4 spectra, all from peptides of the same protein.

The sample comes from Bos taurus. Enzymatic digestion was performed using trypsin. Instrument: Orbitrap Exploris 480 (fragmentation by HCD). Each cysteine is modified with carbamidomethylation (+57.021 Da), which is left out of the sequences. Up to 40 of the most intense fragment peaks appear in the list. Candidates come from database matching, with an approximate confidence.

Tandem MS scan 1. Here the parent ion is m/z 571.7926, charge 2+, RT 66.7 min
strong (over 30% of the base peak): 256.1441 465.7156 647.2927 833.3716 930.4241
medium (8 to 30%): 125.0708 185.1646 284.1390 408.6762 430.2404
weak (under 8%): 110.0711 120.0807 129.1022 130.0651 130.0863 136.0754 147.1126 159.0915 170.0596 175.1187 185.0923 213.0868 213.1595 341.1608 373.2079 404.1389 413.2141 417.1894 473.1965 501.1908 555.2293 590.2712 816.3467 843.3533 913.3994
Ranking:
1. LVPWGCPGTR | confident
Matched peaks:
- immonium W, 159.0915
- y1, 175.1187
- a2, 185.1646
- b2, 213.1595
- internal PW-28, 256.1441
- internal PW, 284.1390
- internal PWG, 341.1608
- internal WGC, 404.1389
- y7-17^2+, 408.6762
- y4-17, 413.2141
- y7^2+, 417.1894
- y4, 430.2404
- y8^2+, 465.7156
- internal PWGC, 501.1908
- y5, 590.2712
- y6, 647.2927
- y7-17, 816.3467
- y7, 833.3716
- y8-17, 913.3994
- y8, 930.4241

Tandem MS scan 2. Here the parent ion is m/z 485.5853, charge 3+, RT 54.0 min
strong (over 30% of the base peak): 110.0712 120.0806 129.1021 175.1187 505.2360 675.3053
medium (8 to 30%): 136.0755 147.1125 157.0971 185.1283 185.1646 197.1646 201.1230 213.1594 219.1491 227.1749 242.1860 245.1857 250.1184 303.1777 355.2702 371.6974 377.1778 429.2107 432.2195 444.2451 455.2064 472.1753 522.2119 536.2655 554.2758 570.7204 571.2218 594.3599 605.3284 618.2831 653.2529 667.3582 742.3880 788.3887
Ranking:
1. VMHSVLLGGEEQR | confident
Matched peaks:
- immonium H, 110.0712
- y1, 175.1187
- y2, 303.1777
- y3, 432.2195
- b4, 455.2064
- b5-18, 536.2655
- b5, 554.2758
- y5, 618.2831
- b6, 667.3582
- y6, 675.3053
- y7, 788.3887

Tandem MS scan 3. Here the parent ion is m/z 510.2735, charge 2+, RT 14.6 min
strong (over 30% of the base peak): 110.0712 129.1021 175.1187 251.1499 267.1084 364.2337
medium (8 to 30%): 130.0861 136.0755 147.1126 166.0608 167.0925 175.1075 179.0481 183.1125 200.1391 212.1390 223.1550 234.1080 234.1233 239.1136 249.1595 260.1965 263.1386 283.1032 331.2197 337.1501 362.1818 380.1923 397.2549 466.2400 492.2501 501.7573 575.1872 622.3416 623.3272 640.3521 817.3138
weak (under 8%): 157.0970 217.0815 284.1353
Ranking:
1. HEIPPDRR | fairly confident
Matched peaks:
- immonium H, 110.0712
- y1, 175.1187
- a2, 239.1136
- b2, 267.1084
- y2, 331.2197
- b3-18, 362.1818
- b3, 380.1923
- internal PPDR, 466.2400
- prec-17^2+, 501.7573
- y5-18, 622.3416
- y5-17, 623.3272
- y5, 640.3521

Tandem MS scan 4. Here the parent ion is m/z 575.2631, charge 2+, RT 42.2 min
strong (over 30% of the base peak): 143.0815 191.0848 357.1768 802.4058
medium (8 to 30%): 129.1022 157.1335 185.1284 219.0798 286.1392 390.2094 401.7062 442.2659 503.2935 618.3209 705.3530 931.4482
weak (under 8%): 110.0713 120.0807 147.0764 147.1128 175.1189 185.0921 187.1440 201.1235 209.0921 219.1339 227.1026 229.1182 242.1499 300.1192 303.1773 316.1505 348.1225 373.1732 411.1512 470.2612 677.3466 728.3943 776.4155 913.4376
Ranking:
1. SMEPSDLSGAR | confident
Matched peaks:
- y1, 175.1189
- internal PS, 185.0921
- a2, 191.0848
- internal LS, 201.1235
- internal EP-18, 209.0921
- b2, 219.0798
- internal EP, 227.1026
- internal DL, 229.1182
- internal PSD, 300.1192
- y3, 303.1773
- internal SDL, 316.1505
- b3, 348.1225
- internal DLSG, 373.1732
- y4, 390.2094
- y8^2+, 401.7062
- y5, 503.2935
- y6, 618.3209
- y7, 705.3530
- y8, 802.4058
- y9-18, 913.4376
- y9, 931.4482

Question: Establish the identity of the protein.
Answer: Retinal guanylyl cyclase 1 (GUCY2D, P55203).

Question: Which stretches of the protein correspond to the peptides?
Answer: LVPWGCPGTR (152-161), SMEPSDLSGAR (222-232), VMHSVLLGGEEQR (250-262), HEIPPDRR (1089-1096).

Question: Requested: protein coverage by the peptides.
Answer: 4% (42 of 1110 residues).